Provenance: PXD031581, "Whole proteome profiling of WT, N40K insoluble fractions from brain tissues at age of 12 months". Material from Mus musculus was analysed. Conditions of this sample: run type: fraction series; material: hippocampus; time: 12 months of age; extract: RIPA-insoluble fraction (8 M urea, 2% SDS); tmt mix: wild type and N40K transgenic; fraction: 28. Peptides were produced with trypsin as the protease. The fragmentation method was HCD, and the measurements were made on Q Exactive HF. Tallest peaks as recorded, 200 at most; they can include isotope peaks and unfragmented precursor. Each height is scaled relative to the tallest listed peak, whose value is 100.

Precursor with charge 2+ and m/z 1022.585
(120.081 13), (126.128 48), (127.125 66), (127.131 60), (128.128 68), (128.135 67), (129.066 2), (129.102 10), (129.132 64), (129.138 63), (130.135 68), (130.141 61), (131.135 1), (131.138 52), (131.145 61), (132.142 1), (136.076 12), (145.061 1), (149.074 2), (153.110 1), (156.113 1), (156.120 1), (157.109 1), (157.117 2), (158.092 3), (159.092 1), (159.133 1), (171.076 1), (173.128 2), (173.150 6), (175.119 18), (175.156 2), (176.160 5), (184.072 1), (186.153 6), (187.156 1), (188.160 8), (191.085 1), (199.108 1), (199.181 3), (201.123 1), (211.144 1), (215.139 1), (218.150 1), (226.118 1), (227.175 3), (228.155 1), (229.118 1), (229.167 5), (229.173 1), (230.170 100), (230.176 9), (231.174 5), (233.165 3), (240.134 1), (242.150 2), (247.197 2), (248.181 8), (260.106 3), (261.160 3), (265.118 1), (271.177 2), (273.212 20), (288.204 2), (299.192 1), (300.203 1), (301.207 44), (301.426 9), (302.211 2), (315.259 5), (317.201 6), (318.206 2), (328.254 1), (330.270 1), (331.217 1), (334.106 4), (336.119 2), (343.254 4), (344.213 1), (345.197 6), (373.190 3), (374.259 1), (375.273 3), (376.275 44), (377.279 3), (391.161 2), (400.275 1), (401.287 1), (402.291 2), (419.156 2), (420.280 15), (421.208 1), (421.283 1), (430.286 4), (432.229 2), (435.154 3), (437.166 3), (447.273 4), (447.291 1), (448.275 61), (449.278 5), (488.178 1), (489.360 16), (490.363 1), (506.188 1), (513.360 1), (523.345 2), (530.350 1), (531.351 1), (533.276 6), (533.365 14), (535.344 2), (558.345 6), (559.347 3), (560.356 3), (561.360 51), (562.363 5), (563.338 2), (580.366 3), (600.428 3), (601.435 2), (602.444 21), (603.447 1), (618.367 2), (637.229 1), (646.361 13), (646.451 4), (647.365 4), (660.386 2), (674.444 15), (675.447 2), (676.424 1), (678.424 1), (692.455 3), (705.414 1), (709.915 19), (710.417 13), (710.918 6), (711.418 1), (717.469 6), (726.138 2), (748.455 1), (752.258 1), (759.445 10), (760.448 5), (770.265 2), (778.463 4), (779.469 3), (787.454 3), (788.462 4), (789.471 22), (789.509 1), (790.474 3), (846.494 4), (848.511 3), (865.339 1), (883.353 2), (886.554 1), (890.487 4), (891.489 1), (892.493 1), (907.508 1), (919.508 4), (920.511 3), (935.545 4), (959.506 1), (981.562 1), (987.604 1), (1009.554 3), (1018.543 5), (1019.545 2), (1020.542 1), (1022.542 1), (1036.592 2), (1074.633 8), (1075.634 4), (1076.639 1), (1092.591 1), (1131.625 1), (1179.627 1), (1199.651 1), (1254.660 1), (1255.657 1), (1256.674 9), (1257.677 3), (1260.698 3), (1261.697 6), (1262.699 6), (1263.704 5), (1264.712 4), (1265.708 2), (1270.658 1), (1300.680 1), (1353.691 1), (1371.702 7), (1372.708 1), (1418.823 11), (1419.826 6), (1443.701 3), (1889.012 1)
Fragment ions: 376.275 y1 +K[+229.1629], 489.360 y2 +L, 602.444 y3 +L, 717.469 y4 +D, 848.511 y5 +M, 935.545 y6 +S, 1036.592 y7 +T, 1199.651 y8 +Y, 1256.674 y9 +G, 301.207 b1 +[+229.1629]-A, 448.275 b2 +F, 561.360 b3 +L, 674.444 b4 +I, 1353.691 y10-NH3, 1092.591 b8-NH3, 1179.627 b9-NH3, 273.212 a1, 420.280 a2, 533.365 a3, 646.451 a4, 199.181 LI-CO internal, 201.123 DL-CO internal, 227.175 LI internal, 229.118 DL internal, 233.165 FL-CO internal, 261.160 FL internal, 265.118 YT internal, 334.106 SMD internal, 435.154 TSMD internal, 120.081 imm F, 136.076 imm Y, 230.170 tag ion, 126.128 tag reporter, 127.125 tag reporter, 127.131 tag reporter, 128.128 tag reporter, 128.135 tag reporter, 129.132 tag reporter, 129.138 tag reporter, 130.135 tag reporter, 130.141 tag reporter, 131.135 tag reporter, 131.138 tag reporter, 131.145 tag reporter, 132.142 tag reporter M+1, 231.174 tag ion M+1, 302.211 b1 M+1, 377.279 y1 M+1, 421.283 a2 M+1, 449.278 b2 M+1, 490.363 y2 M+1, 562.363 b3 M+1, 603.447 y3 M+1, 675.447 b4 M+1, 1257.677 y9 M+1
Shortlist:
* [+229.1629]-AFLINGYTSMDLLK[+229.1629] (confidence 0.99)
Modifications: a TMT 6/10/11-plex tag on the N-terminus and a TMT 6/10/11-plex tag on K14
Formula: C89[13C]8H156N18[15N]2O25S
Monoisotopic mass: 2043.1480 Da
Share of listed intensity explained: 72%
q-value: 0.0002
Source protein: Ankyrin repeat and sterile alpha motif domain-containing protein 1B (Anks1b, Q8BIZ1)
Residues: 903-916
Taxon: Mus musculus
Residues whose order the peaks leave open: none
Another precursor seems to contribute: [+229.1629]-SIQFVDWC[+57.0215]PTGFK[+229.1629] [z=2] - 430.286 b2, 523.345 y2, 558.345 b3, 580.366 y3, 705.414 b4, 778.463 y5, 919.508 b6